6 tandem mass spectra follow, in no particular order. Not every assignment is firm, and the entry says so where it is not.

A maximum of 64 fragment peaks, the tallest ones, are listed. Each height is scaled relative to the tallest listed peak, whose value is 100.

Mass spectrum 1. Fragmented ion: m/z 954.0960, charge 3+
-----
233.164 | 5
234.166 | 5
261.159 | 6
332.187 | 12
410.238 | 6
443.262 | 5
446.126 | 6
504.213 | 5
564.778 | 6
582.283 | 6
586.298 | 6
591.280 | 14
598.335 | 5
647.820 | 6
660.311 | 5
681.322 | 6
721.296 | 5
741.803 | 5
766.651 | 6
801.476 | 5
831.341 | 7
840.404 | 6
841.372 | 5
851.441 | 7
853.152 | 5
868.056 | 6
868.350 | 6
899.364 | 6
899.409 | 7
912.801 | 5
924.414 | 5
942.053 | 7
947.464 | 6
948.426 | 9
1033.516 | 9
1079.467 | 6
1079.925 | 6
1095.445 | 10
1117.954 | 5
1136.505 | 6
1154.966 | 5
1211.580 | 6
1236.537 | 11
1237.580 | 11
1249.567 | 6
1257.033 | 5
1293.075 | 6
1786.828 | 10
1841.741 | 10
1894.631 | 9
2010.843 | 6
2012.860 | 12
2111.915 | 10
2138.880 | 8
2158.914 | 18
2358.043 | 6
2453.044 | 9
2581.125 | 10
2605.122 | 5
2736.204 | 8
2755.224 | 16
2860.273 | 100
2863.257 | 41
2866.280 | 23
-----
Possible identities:
1. FIQDSIFGLC(+57.02)PHM(+15.99)TEDNKDLIQGK and a calcium ion in place of two protons (+37.947 Da), position not fixed by the fragments - 30%
2. FIQDSIFGLC(+57.02)P(+15.99)HMTEDNKDLIQGK, carrying a calcium ion in place of two protons (+37.947 Da) at an undetermined site - 10%
3. none of these - 60%
The peaks do not settle the modification site.
Matched peaks under the best match:
-----
233.164 | 5 a2
234.166 | 5 unknown
261.159 | 6 b2
332.187 | 12 y3
410.238 | 6 unknown
443.262 | 5 unknown
446.126 | 6 unknown
504.213 | 5 unknown
564.778 | 6 unknown
582.283 | 6 unknown
586.298 | 6 unknown
591.280 | 14 b5
598.335 | 5 unknown
647.820 | 6 unknown
660.311 | 5 unknown
681.322 | 6 unknown
721.296 | 5 unknown
741.803 | 5 unknown
766.651 | 6 unknown
801.476 | 5 y7
831.341 | 7 unknown
840.404 | 6 unknown
841.372 | 5 unknown
851.441 | 7 b7
853.152 | 5 unknown
868.056 | 6 unknown
868.350 | 6 unknown
899.364 | 6 unknown
899.409 | 7 unknown
912.801 | 5 unknown
924.414 | 5 unknown
942.053 | 7 unknown
947.464 | 6 unknown
948.426 | 9 prec-NH3^3
1033.516 | 9 unknown
1079.467 | 6 unknown
1079.925 | 6 unknown
1095.445 | 10 unknown
1117.954 | 5 unknown
1136.505 | 6 unknown
1154.966 | 5 unknown
1211.580 | 6 unknown
1236.537 | 11 y21^2
1237.580 | 11 unknown
1249.567 | 6 unknown
1257.033 | 5 unknown
1293.075 | 6 unknown
1786.828 | 10 unknown
1841.741 | 10 unknown
1894.631 | 9 unknown
2010.843 | 6 unknown
2012.860 | 12 unknown
2111.915 | 10 unknown
2138.880 | 8 unknown
2158.914 | 18 unknown
2358.043 | 6 unknown
2453.044 | 9 unknown
2581.125 | 10 unknown
2605.122 | 5 unknown
2736.204 | 8 unknown
2755.224 | 16 unknown
2860.273 | 100 prec
2863.257 | 41 unknown
2866.280 | 23 unknown
-----

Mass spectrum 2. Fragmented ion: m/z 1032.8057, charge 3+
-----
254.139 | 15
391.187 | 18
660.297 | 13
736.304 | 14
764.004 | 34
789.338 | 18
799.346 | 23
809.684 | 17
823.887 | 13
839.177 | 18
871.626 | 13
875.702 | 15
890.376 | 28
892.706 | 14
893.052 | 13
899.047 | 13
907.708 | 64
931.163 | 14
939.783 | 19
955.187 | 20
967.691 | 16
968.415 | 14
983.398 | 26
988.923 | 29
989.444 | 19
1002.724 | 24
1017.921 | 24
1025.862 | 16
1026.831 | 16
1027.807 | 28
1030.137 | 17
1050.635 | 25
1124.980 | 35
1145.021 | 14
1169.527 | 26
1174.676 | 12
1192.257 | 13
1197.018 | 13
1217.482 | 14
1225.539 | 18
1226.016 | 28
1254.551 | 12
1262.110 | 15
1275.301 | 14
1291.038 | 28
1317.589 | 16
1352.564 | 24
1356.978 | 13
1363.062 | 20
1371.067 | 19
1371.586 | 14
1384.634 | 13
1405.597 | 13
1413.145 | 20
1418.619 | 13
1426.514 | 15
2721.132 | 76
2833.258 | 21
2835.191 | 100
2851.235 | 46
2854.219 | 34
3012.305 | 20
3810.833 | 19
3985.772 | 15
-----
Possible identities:
1. EAESC(+57.02)DC(+57.02)LQGFQLTHSLGGGTGSGMGTLLI - 60%
2. none of these - 40%
Matched peaks:
-----
254.139 | 15 unknown
391.187 | 18 unknown
660.297 | 13 unknown
736.304 | 14 unknown
764.004 | 34 unknown
789.338 | 18 unknown
799.346 | 23 unknown
809.684 | 17 unknown
823.887 | 13 unknown
839.177 | 18 unknown
871.626 | 13 unknown
875.702 | 15 unknown
890.376 | 28 unknown
892.706 | 14 unknown
893.052 | 13 unknown
899.047 | 13 unknown
907.708 | 64 unknown
931.163 | 14 unknown
939.783 | 19 unknown
955.187 | 20 unknown
967.691 | 16 unknown
968.415 | 14 unknown
983.398 | 26 unknown
988.923 | 29 b17^2
989.444 | 19 unknown
1002.724 | 24 unknown
1017.921 | 24 unknown
1025.862 | 16 unknown
1026.831 | 16 unknown
1027.807 | 28 unknown
1030.137 | 17 unknown
1050.635 | 25 unknown
1124.980 | 35 b21^2
1145.021 | 14 unknown
1169.527 | 26 unknown
1174.676 | 12 unknown
1192.257 | 13 unknown
1197.018 | 13 b23^2
1217.482 | 14 unknown
1225.539 | 18 unknown
1226.016 | 28 unknown
1254.551 | 12 unknown
1262.110 | 15 unknown
1275.301 | 14 unknown
1291.038 | 28 b25^2
1317.589 | 16 unknown
1352.564 | 24 unknown
1356.978 | 13 unknown
1363.062 | 20 unknown
1371.067 | 19 unknown
1371.586 | 14 unknown
1384.634 | 13 unknown
1405.597 | 13 unknown
1413.145 | 20 unknown
1418.619 | 13 unknown
1426.514 | 15 unknown
2721.132 | 76 b27-H2O
2833.258 | 21 unknown
2835.191 | 100 b28-NH3
2851.235 | 46 unknown
2854.219 | 34 unknown
3012.305 | 20 unknown
3810.833 | 19 unknown
3985.772 | 15 unknown
-----

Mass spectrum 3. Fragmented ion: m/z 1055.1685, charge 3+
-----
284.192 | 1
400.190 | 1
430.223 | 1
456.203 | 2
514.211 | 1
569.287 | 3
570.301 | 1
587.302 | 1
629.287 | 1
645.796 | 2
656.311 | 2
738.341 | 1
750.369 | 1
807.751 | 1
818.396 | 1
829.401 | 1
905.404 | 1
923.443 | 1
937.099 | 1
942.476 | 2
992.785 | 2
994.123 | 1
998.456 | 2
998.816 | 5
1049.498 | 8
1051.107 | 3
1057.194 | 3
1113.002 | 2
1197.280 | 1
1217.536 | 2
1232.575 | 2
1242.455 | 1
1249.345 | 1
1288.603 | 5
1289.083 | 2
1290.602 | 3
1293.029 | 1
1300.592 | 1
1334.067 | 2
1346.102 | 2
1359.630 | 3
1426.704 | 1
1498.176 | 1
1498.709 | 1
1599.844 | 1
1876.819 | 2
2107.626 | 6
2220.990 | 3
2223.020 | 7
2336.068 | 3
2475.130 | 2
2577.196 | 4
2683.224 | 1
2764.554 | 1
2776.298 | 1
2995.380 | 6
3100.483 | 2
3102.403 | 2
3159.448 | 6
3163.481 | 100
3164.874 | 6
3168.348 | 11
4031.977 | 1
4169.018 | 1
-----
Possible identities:
1. AVTDSINQLITMC(+57.02)TQQAPGQ(+0.98)KEC(+57.02)DNALR - 50%
2. AVTDSINQLITMC(+57.02)TQQAPGQKEC(+57.02)DN(+0.98)ALR - 35%
3. none of these - 15%
The peaks do not settle the modification site.
Source protein: Talin-1 (Tln1, P26039); Protein's organism: Mus musculus
Matched peaks under the best match:
-----
284.192 | 1 unknown
400.190 | 1 unknown
430.223 | 1 unknown
456.203 | 2 b5-H2O
514.211 | 1 unknown
569.287 | 3 b6-H2O
570.301 | 1 y5-H2O
587.302 | 1 b6
629.287 | 1 unknown
645.796 | 2 unknown
656.311 | 2 unknown
738.341 | 1 unknown
750.369 | 1 unknown
807.751 | 1 unknown
818.396 | 1 unknown
829.401 | 1 b8
905.404 | 1 unknown
923.443 | 1 unknown
937.099 | 1 unknown
942.476 | 2 b9
992.785 | 2 unknown
994.123 | 1 unknown
998.456 | 2 y26^3
998.816 | 5 unknown
1049.498 | 8 prec-NH3^3
1051.107 | 3 unknown
1057.194 | 3 unknown
1113.002 | 2 unknown
1197.280 | 1 unknown
1217.536 | 2 unknown
1232.575 | 2 unknown
1242.455 | 1 unknown
1249.345 | 1 unknown
1288.603 | 5 y11
1289.083 | 2 y22^2
1290.602 | 3 unknown
1293.029 | 1 unknown
1300.592 | 1 unknown
1334.067 | 2 unknown
1346.102 | 2 b24^2
1359.630 | 3 y12
1426.704 | 1 unknown
1498.176 | 1 unknown
1498.709 | 1 unknown
1599.844 | 1 unknown
1876.819 | 2 y16
2107.626 | 6 unknown
2220.990 | 3 unknown
2223.020 | 7 unknown
2336.068 | 3 unknown
2475.130 | 2 unknown
2577.196 | 4 y22
2683.224 | 1 unknown
2764.554 | 1 unknown
2776.298 | 1 unknown
2995.380 | 6 unknown
3100.483 | 2 unknown
3102.403 | 2 unknown
3159.448 | 6 unknown
3163.481 | 100 prec
3164.874 | 6 unknown
3168.348 | 11 unknown
4031.977 | 1 unknown
4169.018 | 1 unknown
-----

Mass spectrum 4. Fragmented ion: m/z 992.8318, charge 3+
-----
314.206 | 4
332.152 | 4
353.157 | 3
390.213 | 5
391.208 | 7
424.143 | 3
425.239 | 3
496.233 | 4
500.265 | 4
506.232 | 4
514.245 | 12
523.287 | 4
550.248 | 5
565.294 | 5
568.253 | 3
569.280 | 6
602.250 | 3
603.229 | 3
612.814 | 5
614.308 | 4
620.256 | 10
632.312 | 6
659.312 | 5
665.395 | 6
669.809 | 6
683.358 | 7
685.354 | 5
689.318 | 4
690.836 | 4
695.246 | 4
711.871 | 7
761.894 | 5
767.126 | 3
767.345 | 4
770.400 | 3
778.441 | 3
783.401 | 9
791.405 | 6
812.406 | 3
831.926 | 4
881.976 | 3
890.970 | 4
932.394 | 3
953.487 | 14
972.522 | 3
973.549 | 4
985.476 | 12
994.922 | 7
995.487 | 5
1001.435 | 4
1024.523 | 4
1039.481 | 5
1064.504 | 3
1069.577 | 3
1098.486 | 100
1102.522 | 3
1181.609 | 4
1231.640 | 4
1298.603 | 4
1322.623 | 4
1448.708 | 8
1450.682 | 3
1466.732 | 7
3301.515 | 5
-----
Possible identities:
1. EIAEAYLGHPVTNAVITVPAYFN(+0.98)DSQR - 80%
2. none of these - 20%
Matched peaks:
-----
314.206 | 4 internal VIT
332.152 | 4 unknown
353.157 | 3 unknown
390.213 | 5 y3
391.208 | 7 internal GHPV
424.143 | 3 unknown
425.239 | 3 unknown
496.233 | 4 b5-H2O
500.265 | 4 unknown
506.232 | 4 unknown
514.245 | 12 b5
523.287 | 4 unknown
550.248 | 5 unknown
565.294 | 5 unknown
568.253 | 3 unknown
569.280 | 6 unknown
602.250 | 3 y5-H2O
603.229 | 3 y5-NH3
612.814 | 5 unknown
614.308 | 4 unknown
620.256 | 10 y5
632.312 | 6 b12-H2O^2
659.312 | 5 b6-H2O
665.395 | 6 unknown
669.809 | 6 unknown
683.358 | 7 unknown
685.354 | 5 unknown
689.318 | 4 unknown
690.836 | 4 unknown
695.246 | 4 unknown
711.871 | 7 unknown
761.894 | 5 unknown
767.126 | 3 unknown
767.345 | 4 y6
770.400 | 3 unknown
778.441 | 3 unknown
783.401 | 9 b15^2
791.405 | 6 y14^2
812.406 | 3 unknown
831.926 | 4 unknown
881.976 | 3 unknown
890.970 | 4 unknown
932.394 | 3 unknown
953.487 | 14 unknown
972.522 | 3 unknown
973.549 | 4 unknown
985.476 | 12 unknown
994.922 | 7 unknown
995.487 | 5 unknown
1001.435 | 4 y8
1024.523 | 4 unknown
1039.481 | 5 unknown
1064.504 | 3 unknown
1069.577 | 3 unknown
1098.486 | 100 y9
1102.522 | 3 unknown
1181.609 | 4 unknown
1231.640 | 4 unknown
1298.603 | 4 y11
1322.623 | 4 unknown
1448.708 | 8 b14-H2O
1450.682 | 3 unknown
1466.732 | 7 b14
3301.515 | 5 unknown
-----

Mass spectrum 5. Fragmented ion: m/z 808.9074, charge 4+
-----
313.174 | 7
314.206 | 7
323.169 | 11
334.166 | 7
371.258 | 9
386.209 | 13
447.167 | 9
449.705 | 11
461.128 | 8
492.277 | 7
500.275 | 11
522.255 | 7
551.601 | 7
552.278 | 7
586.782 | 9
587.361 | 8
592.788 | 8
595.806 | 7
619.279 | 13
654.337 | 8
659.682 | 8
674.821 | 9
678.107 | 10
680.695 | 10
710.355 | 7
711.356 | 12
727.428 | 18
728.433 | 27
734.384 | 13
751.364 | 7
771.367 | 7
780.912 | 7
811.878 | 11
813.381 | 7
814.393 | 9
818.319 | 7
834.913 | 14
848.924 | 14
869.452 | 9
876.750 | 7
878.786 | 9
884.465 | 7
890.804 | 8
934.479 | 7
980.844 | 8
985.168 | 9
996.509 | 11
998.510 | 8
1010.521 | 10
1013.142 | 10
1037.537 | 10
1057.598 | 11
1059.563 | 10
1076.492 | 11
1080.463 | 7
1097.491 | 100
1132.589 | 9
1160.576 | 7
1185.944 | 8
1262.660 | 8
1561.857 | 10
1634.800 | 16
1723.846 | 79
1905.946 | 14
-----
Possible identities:
1. M(+15.99)KE(-18.01)IAEAYLGHPVTNAVITVPAYFNDSQR - 15%
2. M(+15.99)KEIAE(-18.01)AYLGHPVTNAVITVPAYFNDSQR - 15%
3. none of these - 70%
The peaks do not settle the modification site.
Matched peaks under the best match:
-----
313.174 | 7 unknown
314.206 | 7 internal VIT
323.169 | 11 b3-CH4SO
334.166 | 7 unknown
371.258 | 9 unknown
386.209 | 13 unknown
447.167 | 9 unknown
449.705 | 11 unknown
461.128 | 8 unknown
492.277 | 7 unknown
500.275 | 11 unknown
522.255 | 7 unknown
551.601 | 7 b15^3
552.278 | 7 unknown
586.782 | 9 unknown
587.361 | 8 unknown
592.788 | 8 unknown
595.806 | 7 unknown
619.279 | 13 y5
654.337 | 8 unknown
659.682 | 8 unknown
674.821 | 9 unknown
678.107 | 10 unknown
680.695 | 10 unknown
710.355 | 7 y19^3
711.356 | 12 unknown
727.428 | 18 unknown
728.433 | 27 unknown
734.384 | 13 unknown
751.364 | 7 unknown
771.367 | 7 b7
780.912 | 7 unknown
811.878 | 11 unknown
813.381 | 7 unknown
814.393 | 9 unknown
818.319 | 7 unknown
834.913 | 14 unknown
848.924 | 14 unknown
869.452 | 9 unknown
876.750 | 7 unknown
878.786 | 9 unknown
884.465 | 7 unknown
890.804 | 8 unknown
934.479 | 7 unknown
980.844 | 8 unknown
985.168 | 9 unknown
996.509 | 11 y18^2
998.510 | 8 unknown
1010.521 | 10 b19-NH3^2
1013.142 | 10 unknown
1037.537 | 10 unknown
1057.598 | 11 unknown
1059.563 | 10 b20-H2O^2
1076.492 | 11 unknown
1080.463 | 7 y9-NH3
1097.491 | 100 y9
1132.589 | 9 unknown
1160.576 | 7 unknown
1185.944 | 8 unknown
1262.660 | 8 unknown
1561.857 | 10 unknown
1634.800 | 16 b15-H2O
1723.846 | 79 b16
1905.946 | 14 unknown
-----

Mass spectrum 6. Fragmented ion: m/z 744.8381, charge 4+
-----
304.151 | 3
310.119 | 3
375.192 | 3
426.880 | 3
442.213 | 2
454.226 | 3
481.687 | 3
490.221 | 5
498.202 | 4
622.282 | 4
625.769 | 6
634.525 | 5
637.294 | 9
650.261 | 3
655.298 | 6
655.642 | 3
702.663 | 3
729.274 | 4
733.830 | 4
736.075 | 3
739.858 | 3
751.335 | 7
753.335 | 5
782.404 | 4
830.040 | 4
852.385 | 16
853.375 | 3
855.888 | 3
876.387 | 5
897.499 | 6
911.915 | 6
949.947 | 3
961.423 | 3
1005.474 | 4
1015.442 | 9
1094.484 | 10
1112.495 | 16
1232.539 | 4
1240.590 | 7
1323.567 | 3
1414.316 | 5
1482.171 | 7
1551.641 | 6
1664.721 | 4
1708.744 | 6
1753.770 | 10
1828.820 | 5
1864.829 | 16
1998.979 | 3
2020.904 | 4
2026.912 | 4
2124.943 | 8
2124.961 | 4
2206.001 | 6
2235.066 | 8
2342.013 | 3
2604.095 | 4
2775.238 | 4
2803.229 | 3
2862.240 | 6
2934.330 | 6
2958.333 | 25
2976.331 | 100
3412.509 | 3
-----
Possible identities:
1. LSLEGDHSTPPSAYGSVKPYTNFDAER, carrying a calcium ion in place of two protons (+37.947 Da) at an undetermined site - 40%
2. none of these - 60%
Matched peaks:
-----
304.151 | 3 unknown
310.119 | 3 unknown
375.192 | 3 y3
426.880 | 3 unknown
442.213 | 2 unknown
454.226 | 3 unknown
481.687 | 3 unknown
490.221 | 5 y4
498.202 | 4 unknown
622.282 | 4 b18^3
625.769 | 6 unknown
634.525 | 5 unknown
637.294 | 9 y5
650.261 | 3 unknown
655.298 | 6 unknown
655.642 | 3 unknown
702.663 | 3 unknown
729.274 | 4 unknown
733.830 | 4 unknown
736.075 | 3 unknown
739.858 | 3 unknown
751.335 | 7 y6
753.335 | 5 unknown
782.404 | 4 unknown
830.040 | 4 unknown
852.385 | 16 y7
853.375 | 3 unknown
855.888 | 3 unknown
876.387 | 5 unknown
897.499 | 6 unknown
911.915 | 6 unknown
949.947 | 3 unknown
961.423 | 3 unknown
1005.474 | 4 unknown
1015.442 | 9 y8
1094.484 | 10 y9-H2O
1112.495 | 16 y9
1232.539 | 4 unknown
1240.590 | 7 y10
1323.567 | 3 y24-NH3^2
1414.316 | 5 unknown
1482.171 | 7 unknown
1551.641 | 6 unknown
1664.721 | 4 unknown
1708.744 | 6 unknown
1753.770 | 10 unknown
1828.820 | 5 unknown
1864.829 | 16 b18
1998.979 | 3 y18
2020.904 | 4 unknown
2026.912 | 4 unknown
2124.943 | 8 unknown
2124.961 | 4 b20
2206.001 | 6 unknown
2235.066 | 8 unknown
2342.013 | 3 unknown
2604.095 | 4 unknown
2775.238 | 4 unknown
2803.229 | 3 unknown
2862.240 | 6 unknown
2934.330 | 6 unknown
2958.333 | 25 unknown
2976.331 | 100 prec
3412.509 | 3 unknown
-----

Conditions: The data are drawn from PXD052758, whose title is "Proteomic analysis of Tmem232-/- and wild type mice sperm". Taxonomy: Mus musculus. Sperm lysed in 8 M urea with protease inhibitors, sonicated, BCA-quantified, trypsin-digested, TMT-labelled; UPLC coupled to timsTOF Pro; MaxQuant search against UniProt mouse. Proteins were cut into peptides with trypsin. Spectra from timsTOF Pro. Charge deconvolution was applied to those fragments whose charge was readable.